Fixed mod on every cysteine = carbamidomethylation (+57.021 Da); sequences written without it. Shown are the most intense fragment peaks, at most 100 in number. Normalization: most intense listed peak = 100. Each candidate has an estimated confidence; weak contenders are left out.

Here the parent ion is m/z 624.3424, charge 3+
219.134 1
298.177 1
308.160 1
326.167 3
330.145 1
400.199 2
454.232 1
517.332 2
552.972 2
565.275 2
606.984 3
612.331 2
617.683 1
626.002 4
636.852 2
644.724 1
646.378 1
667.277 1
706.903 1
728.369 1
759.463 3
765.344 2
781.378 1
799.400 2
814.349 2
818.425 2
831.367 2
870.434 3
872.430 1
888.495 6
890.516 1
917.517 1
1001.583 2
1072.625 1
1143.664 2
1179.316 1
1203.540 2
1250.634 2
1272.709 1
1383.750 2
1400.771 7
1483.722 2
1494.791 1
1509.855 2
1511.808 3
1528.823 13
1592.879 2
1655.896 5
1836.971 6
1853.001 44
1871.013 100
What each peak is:
326.167 → b2-NH3
400.199 → b6++
454.232 → b3-NH3
517.332 → y4
636.852 → y11++
646.378 → y5
728.369 → b5
759.463 → y6
781.378 → b6-H2O
799.400 → b6
870.434 → b7
888.495 → y7
1001.583 → y8
1072.625 → y9
1143.664 → y10
1272.709 → y11
1383.750 → y12-NH3
1400.771 → y12
1483.722 → b12
1511.808 → y13-NH3
1528.823 → y13
1871.013 → precursor
Likeliest peptide: QK[+86.0368]QQEAALELEELKK
Estimated confidence: 0.85
Close rivals: none of these (confidence 0.15)
Mods: hydroxyisobutyrylation on K2 | Calculated mass: 1870.0048 Da | Precursor error: +0.3 ppm | Intensity explained: 62% | Bond coverage: 11 of 14 | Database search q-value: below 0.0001 | Source protein: Caldesmon 1 (Cald1, E9QA15) | Location: 532-546 | Species: Mus musculus | Neutral mass: 1870.005 Da | Order taken from the database: Q1-K2, L13-K15

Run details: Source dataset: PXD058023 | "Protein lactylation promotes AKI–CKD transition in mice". This one is from Mus musculus. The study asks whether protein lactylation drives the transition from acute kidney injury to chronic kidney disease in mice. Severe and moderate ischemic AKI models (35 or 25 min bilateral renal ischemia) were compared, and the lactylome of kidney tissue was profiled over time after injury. Kidney tissue ground in liquid nitrogen and lysed in 8 M urea with deacetylase inhibitors (NAM, TSA). Proteins reduced with DTT, alkylated with iodoacetamide and digested with trypsin. Lactyl-lysine peptides enriched, analysed by LC-MS/MS on a timsTOF Pro. Sample conditions: material: kidney. Enzymatic digestion was performed using trypsin. Instrument for these spectra: timsTOF Pro. The software merged each recognised isotope cluster into one peak at charge 1.